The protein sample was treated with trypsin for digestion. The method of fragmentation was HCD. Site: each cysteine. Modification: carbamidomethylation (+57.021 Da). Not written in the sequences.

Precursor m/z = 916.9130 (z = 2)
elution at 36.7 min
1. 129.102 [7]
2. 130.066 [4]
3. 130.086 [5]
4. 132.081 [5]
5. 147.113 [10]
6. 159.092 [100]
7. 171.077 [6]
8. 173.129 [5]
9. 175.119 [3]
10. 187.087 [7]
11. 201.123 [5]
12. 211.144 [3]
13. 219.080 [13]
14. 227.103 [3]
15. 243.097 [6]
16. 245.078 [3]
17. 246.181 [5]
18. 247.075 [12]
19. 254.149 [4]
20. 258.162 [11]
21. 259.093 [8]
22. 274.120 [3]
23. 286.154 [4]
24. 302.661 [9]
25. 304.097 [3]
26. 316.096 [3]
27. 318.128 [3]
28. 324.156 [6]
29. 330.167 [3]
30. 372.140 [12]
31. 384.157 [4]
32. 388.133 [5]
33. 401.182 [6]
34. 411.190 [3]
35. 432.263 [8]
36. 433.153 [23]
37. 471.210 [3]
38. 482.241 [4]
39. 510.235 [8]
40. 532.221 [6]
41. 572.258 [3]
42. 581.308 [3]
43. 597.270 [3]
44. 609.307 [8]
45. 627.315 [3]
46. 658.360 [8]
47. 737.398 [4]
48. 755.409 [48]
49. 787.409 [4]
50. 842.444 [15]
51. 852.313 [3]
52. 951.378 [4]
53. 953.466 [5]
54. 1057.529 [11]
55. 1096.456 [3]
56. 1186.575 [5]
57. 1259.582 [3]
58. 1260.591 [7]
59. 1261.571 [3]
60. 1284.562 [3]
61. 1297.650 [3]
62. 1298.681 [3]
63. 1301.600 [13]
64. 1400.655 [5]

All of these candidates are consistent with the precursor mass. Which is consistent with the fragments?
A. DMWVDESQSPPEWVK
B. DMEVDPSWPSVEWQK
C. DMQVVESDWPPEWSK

A, namely DMWVDESQSPPEWVK.

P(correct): 99%
Fragment matches: 159.09 is immonium W | 755.41 is y6 | 433.15 is b3 | 842.44 is y7 | 1301.60 is y11 | 219.08 is a2 | 247.08 is b2 | 1057.53 is y9 | 258.16 is internal WV-CO | 147.11 is y1 | 432.26 is y3 | 609.31 is internal PPEWV | 510.24 is internal PPEW | 658.36 is y5 | 129.10 is y1-H2O | 324.16 is internal PPE | 401.18 is internal WVD | 532.22 is b4 | 1400.66 is y12 | 246.18 is y2 | 1186.58 is y10 | 953.47 is y8-NH3 | 130.09 is y1-NH3 | 286.15 is internal WV | 737.40 is y6-H2O | 411.19 is internal SPPE | 227.10 is internal PE | 245.08 is internal DE | 318.13 is internal MW | 1284.56 is y11-NH3